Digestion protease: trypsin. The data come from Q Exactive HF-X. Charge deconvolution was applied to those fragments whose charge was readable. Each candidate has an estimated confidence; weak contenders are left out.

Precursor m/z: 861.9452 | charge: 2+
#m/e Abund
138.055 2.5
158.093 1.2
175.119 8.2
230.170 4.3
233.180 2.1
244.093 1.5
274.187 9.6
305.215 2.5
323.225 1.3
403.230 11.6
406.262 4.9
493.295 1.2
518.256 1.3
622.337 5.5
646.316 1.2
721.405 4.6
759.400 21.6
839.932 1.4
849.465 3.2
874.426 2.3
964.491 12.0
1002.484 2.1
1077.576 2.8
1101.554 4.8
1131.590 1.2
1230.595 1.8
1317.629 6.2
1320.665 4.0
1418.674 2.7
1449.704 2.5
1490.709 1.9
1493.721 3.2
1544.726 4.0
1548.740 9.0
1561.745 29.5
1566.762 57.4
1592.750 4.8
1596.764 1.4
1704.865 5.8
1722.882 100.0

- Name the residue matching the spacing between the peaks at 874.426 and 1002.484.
  The observed gap, 128.058, agrees with the residue mass of glutamine (Q), 128.059.

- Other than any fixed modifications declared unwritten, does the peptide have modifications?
  Yes, record a TMTpro tag on the N-terminus.

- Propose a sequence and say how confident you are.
  (+304.21)-TSEVQDLQDEVR [99%]

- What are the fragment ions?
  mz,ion
158.093,y1-NH3
175.119,y1
274.187,y2
305.215,tag ion
403.230,y3
406.262,b1
493.295,b2
518.256,y4
622.337,b3
646.316,y5
721.405,b4
759.400,y6
849.465,b5
874.426,y7
964.491,b6
1002.484,y8
1077.576,b7
1101.554,y9
1230.595,y10
1317.629,y11
1320.665,b9
1449.704,b10
1722.882,parent

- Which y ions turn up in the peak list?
  y1, y2, y3, y4, y5, y6, y7, y8, y9, y10 and y11.

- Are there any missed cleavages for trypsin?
  Missed sites: 0.

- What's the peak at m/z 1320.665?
  The peak at m/z 1320.665 belongs to b9, i.e. the first 9 residues (TSEVQDLQD), charge 1+.